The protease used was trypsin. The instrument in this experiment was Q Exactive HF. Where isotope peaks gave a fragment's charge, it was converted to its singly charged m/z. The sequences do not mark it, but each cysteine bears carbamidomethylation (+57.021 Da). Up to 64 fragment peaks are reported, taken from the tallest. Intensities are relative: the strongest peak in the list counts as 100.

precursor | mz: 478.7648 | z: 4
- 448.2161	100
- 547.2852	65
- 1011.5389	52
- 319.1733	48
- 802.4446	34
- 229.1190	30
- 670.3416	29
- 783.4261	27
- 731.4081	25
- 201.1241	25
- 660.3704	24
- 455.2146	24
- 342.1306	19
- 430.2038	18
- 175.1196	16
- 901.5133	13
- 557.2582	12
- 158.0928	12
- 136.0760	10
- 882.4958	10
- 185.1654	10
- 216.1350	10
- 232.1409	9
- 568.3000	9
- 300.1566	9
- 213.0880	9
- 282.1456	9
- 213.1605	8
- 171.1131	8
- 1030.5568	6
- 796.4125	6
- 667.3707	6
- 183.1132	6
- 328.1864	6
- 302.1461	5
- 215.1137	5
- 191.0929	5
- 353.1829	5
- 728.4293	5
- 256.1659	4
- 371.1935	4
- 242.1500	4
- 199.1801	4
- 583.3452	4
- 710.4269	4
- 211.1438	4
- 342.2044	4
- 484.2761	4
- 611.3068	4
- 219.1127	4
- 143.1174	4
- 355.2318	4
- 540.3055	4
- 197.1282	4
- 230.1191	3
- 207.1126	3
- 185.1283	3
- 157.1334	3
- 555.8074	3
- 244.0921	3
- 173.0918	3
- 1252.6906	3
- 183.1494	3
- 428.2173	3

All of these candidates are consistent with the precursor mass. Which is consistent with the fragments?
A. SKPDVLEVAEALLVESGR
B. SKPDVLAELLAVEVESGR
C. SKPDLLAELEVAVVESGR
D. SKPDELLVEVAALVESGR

D, that is, SKPDELLVEVAALVESGR. How many b and y ions match? 9 for A, 7 for B, 8 for C and 19 for D.

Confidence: 0.99
Assignments:
143.12: int(VA-CO)
157.13: int(AL-CO)
158.09: y1-NH3
171.11: int(VA)
175.12: y1
185.13: int(AL)
185.17: int(LV-CO)
201.12: int(VE-CO)
213.09: int(PD)
213.16: int(LV)
215.11: y2-NH3
216.14: b2
229.12: int(VE)
232.14: y2
242.15: int(VAA)
256.17: int(AAL)
282.15: int(EVA-H2O)
300.16: int(EVA)
302.15: y3-NH3
319.17: y3
328.19: int(VEV)
342.13: int(PDE)
342.20: int(LVE)
371.19: int(EVAA)
428.22: b4
430.20: y4-H2O
448.22: y4
455.21: int(PDEL)
547.29: y5
555.81: b10(2+)
557.26: b5
568.30: int(PDELL)
660.37: y6
667.37: int(PDELLV)
670.34: b6
731.41: y7
783.43: b7
802.44: y8
882.50: b8
901.51: y9
1011.54: b9
1030.56: y10
1252.69: b12